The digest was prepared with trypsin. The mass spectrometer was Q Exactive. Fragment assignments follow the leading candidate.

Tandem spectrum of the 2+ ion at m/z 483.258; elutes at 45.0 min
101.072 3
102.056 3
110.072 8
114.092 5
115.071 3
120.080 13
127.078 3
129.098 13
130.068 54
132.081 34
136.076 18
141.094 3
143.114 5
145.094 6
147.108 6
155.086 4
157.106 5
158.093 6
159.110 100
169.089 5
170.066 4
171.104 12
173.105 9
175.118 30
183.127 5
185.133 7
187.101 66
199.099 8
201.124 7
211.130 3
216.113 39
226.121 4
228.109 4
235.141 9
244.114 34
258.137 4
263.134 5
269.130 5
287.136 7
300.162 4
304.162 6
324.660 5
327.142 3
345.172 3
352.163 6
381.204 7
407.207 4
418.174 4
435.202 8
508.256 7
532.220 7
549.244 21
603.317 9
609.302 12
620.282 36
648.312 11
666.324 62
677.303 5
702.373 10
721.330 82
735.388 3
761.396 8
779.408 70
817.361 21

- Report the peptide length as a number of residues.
  The peptide has 9 residues.

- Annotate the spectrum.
  y(1) +R 175.118, y(3) +TM 407.207, y(4) +T 508.256, y(5) +T 609.302, y(6) +G 666.324, y(7) +L 779.408, y(1)-NH3 158.093, y(6)-H2O 648.312, y(6)-H2O^2 324.660, y(7)-H2O 761.396, y(7)-H2O^2 381.204, a(2) 159.110

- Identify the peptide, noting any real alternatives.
  1) SVLGTTTMR (confident)

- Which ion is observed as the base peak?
  m/z 159.110 corresponds to a(2), i.e. the first 2 residues (SV), charge 1+, minus CO.